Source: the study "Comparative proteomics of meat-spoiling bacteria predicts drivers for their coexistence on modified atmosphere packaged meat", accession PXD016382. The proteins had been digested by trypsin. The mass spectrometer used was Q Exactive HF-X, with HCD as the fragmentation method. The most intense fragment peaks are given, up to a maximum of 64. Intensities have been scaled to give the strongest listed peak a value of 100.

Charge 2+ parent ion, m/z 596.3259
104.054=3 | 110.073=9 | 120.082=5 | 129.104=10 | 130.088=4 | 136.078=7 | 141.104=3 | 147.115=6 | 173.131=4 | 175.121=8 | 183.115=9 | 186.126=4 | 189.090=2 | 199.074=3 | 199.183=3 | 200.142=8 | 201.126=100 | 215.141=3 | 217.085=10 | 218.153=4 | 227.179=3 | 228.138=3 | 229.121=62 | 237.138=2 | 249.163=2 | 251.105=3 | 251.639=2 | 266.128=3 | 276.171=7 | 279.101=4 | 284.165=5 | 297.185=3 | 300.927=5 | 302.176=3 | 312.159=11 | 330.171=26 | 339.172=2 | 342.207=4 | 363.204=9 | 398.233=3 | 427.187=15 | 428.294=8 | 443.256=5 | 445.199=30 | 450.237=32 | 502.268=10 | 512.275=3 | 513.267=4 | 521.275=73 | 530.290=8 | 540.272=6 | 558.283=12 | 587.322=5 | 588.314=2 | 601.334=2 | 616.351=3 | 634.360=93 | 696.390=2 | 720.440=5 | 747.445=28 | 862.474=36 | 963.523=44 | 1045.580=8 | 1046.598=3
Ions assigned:
y1: 175.121
y2: 276.171
y3: 363.204
y4: 450.237
y5: 521.275
y6: 634.360
y7: 747.445
y8: 862.474
y9: 963.523
b2: 229.121
b3: 330.171
b4: 445.199
b5: 558.283
y6-H2O: 616.351
y10-NH3++: 530.290
b3-H2O: 312.159
b4-H2O: 427.187
b5-H2O: 540.272
a2: 201.126
a3: 302.176
prec-H2O++: 587.322
ST internal: 189.090
TD-H2O internal: 199.074
IL-CO internal: 199.183
LT internal: 215.141
TD internal: 217.085
IL internal: 227.179
DIL internal: 342.207
LTDI internal: 443.256
Peptide: DLTDILASSTR
Certainty: 0.99
Other candidates: nothing close
PTMs: none | Precursor mass error: +19.3 ppm | Bond coverage: 9 of 10 | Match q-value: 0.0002 | Protein's organism: Carnobacterium maltaromaticum | Measured neutral mass: 1190.637 Da